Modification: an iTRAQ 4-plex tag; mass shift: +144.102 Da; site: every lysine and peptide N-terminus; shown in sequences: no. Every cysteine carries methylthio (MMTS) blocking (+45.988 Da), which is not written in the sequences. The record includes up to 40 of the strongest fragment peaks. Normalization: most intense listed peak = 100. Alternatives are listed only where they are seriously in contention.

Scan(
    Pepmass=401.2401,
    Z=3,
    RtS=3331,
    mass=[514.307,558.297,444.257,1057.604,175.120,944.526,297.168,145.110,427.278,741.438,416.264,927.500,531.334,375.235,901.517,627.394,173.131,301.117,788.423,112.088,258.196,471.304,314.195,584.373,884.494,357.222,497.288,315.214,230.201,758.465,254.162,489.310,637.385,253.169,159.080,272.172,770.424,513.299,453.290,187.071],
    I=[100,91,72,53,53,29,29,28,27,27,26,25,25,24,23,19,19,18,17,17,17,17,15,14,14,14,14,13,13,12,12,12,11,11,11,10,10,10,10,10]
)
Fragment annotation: 175.120: y1; 531.334: y4; 758.465: y6; 944.526: y8; 258.196: b1; 315.214: b2; 444.257: b3; 558.297: b4; 514.307: b8 2+; 314.195: y2-NH3; 427.278: y3-NH3; 627.394: y5-NH3; 741.438: y6-NH3; 927.500: y8-NH3; 230.201: a1; 416.264: a3; 187.071: int(GE); 357.222: int(SLR); 112.088: immonium R-NH3; 145.110: tag ion
Suggested sequence: LGENISLRR
Conf.: 0.99
Monoisotopic mass: 1200.7061 Da; Intensity explained: 65%; Bond coverage: 6 of 8; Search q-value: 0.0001; Protein: Elongation factor Ts (tsf, B5EQP9); Taxon: Acidithiobacillus ferrooxidans; Order not fixed by the main ion series: S6-R8

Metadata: In terms of species, the sample is from Acidithiobacillus ferrooxidans ATCC 53993. The sample: strain: ATCC 53993; material: cells; itraq mix: control (114), adapted to 100 mM CdSO4 (115), 60 min shock in 75 mM CdSO4 (116). For digestion, trypsin was used. Measured on TripleTOF 5600.